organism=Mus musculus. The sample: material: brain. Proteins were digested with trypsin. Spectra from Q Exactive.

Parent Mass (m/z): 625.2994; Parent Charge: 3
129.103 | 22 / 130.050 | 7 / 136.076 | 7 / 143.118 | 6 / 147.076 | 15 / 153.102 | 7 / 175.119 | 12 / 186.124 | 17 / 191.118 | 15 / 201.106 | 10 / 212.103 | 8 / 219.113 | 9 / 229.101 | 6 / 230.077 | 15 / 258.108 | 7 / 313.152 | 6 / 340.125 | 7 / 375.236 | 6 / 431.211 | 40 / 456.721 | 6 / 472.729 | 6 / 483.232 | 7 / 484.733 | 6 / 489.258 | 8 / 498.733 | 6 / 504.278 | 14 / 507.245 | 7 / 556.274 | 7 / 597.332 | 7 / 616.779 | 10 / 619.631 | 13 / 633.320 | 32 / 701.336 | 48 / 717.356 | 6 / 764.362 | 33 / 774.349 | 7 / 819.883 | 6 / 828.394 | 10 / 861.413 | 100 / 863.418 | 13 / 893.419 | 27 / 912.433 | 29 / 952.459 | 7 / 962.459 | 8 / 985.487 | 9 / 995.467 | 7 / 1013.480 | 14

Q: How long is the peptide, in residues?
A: Residues: 16.

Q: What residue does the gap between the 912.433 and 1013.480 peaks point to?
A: The peaks are 101.047 apart, matching threonine (T) with residue mass 101.048.

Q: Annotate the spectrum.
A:
175.119 → y1
375.236 → y3
504.278 → y4
633.320 → y5
764.362 → y6
861.413 → y7
431.211 → y7++
962.459 → y8
828.394 → y14++
219.113 → b2
489.258 → b4
701.336 → b6
912.433 → b8
456.721 → b8++
1013.480 → b9
507.245 → b9++
472.729 → y8-H2O++
819.883 → y14-NH3++
995.467 → b9-H2O
498.733 → b9-NH3++
191.118 → a2
985.487 → a9
619.631 → parent-NH3+++
201.106 → PM-CO internal
212.103 → PN internal
229.101 → PM internal
313.152 → PNT internal
483.232 → NRPD internal

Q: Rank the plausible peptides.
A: FANRPDPNTPMEETVR
Assignment confidence: 99%

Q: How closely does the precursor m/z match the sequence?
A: The m/z calculates to 625.3002, so the error is -1.3 ppm.